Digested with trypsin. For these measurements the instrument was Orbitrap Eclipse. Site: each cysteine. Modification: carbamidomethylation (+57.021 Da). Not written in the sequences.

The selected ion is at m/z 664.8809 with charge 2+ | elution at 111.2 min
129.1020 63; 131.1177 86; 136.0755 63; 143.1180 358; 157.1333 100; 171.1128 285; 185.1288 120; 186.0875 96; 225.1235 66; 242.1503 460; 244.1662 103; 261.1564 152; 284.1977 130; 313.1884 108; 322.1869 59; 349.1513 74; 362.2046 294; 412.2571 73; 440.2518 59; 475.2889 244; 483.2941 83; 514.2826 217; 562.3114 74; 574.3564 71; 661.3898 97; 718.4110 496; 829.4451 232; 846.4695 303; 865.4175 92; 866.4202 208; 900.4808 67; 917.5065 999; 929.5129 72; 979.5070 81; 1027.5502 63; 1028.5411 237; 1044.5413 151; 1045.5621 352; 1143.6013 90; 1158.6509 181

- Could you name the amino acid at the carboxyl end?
  Residue: lysine (K).

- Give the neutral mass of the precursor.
  Multiplying (m/z − 1.00728) by 2 gives a neutral mass of 1327.747 Da.

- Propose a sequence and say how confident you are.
  AVLQAQGSVLTNK [99%]

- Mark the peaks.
  * 129.1020 = y1-H2O
* 143.1180 = a2
* 171.1128 = b2
* 186.0875 = internal-QG
* 242.1503 = internal-LQ
* 261.1564 = y2
* 284.1977 = b3
* 313.1884 = internal-LQA
* 362.2046 = y3
* 412.2571 = b4
* 475.2889 = y4
* 483.2941 = b5
* 514.2826 = y10-H2O++
* 574.3564 = y5
* 661.3898 = y6
* 718.4110 = y7
* 829.4451 = y8-NH3
* 846.4695 = y8
* 900.4808 = y9-NH3
* 917.5065 = y9
* 1027.5502 = y10-H2O
* 1028.5411 = y10-NH3
* 1045.5621 = y10
* 1158.6509 = y11

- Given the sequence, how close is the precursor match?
  The m/z calculates to 664.8803, so the error is +1.0 ppm.

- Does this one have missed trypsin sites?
  Missed sites: 0.